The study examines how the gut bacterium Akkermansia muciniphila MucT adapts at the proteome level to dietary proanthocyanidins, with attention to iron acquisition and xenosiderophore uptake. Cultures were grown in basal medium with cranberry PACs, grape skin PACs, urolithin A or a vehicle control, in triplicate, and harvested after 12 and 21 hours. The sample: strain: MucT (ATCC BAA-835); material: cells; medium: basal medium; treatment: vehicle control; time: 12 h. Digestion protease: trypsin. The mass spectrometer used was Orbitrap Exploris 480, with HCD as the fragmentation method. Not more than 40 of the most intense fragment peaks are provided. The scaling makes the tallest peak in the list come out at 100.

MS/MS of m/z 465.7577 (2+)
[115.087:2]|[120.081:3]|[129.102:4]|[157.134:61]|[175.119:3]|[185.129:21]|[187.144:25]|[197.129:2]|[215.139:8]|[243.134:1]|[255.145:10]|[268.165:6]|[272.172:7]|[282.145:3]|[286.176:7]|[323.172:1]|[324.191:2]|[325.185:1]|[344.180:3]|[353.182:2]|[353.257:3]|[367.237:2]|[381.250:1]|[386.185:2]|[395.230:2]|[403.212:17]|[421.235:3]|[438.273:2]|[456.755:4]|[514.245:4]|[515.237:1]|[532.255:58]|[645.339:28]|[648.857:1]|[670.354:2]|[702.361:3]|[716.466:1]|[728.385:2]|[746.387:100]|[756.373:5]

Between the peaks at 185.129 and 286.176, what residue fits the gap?
A gap of 101.047 fits threonine (T), residue mass 101.048.

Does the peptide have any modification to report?
None to report.

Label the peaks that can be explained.
157.134: a2, 175.119: y1, 185.129: b2, 187.144: internal IT-CO, 197.129: internal IT-H2O, 215.139: internal IT, 243.134: internal IE, 255.145: y2-NH3, 268.165: b3-H2O, 272.172: y2, 286.176: b3, 323.172: y5²⁺, 344.180: internal TIE, 381.250: b4-H2O, 386.185: y3-NH3, 403.212: y3, 421.235: y7-H2O²⁺, 456.755: precursor-H2O²⁺, 514.245: y4-H2O, 532.255: y4, 645.339: y5, 746.387: y6

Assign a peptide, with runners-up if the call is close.
AITIEMPR
Conf.: confident, 99%
Could also be: nothing close